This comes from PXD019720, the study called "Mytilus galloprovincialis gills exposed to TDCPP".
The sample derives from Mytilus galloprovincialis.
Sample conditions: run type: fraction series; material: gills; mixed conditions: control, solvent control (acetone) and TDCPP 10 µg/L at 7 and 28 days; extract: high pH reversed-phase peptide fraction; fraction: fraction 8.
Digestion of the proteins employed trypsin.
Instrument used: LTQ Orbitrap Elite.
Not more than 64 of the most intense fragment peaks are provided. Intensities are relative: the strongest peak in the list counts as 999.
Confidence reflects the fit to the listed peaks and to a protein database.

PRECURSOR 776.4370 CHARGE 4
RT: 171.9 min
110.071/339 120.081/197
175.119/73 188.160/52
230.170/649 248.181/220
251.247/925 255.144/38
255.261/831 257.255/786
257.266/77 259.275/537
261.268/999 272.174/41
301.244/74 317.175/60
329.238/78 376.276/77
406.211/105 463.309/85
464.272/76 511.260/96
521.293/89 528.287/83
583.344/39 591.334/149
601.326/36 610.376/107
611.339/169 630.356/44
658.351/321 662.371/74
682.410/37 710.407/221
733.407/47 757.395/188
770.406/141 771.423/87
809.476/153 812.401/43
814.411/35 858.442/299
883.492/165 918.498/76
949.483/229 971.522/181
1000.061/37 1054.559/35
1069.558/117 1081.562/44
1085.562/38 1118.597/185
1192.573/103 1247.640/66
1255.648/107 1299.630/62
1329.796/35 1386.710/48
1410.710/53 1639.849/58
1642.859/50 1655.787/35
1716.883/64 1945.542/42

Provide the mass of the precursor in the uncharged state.
The value is 3101.719 Da, the product of (m/z − 1.00728) and 4.

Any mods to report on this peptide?
Yes (a TMT 6/10/11-plex tag on the N-terminus, a TMT 6/10/11-plex tag on K8, a TMT 6/10/11-plex tag on K11, carbamidomethylation on C15 and a TMT 6/10/11-plex tag on K18).

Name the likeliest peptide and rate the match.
{"[TMT6plex]-VFDAATDK[TMT6plex]PSK[TMT6plex]WWLC[Carbamidomethyl]FSK[TMT6plex]": 0.99}

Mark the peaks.
376.276 y1 +K[TMT6plex], 463.309 y2 +S, 610.376 y3 +F, 770.406 y4 +C[Carbamidomethyl], 883.492 y5 +L, 1255.648 y7 +WW, 329.238 b1 +[TMT6plex]-V, 591.334 b3 +FD, 662.371 b4 +A, 733.407 b5 +A, 949.483 b7 +TD, 301.244 a1, 120.081 imm. F, 230.170 cleaved tag

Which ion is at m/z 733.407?
Identity of m/z 733.407: b5 - the first 5 residues (VFDAA), charge 1+.

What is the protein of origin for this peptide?
Actin related protein 2/3 complex, subunit 3 (MGAL_10B004490, A0A8B6CW29), residues 130 to 147.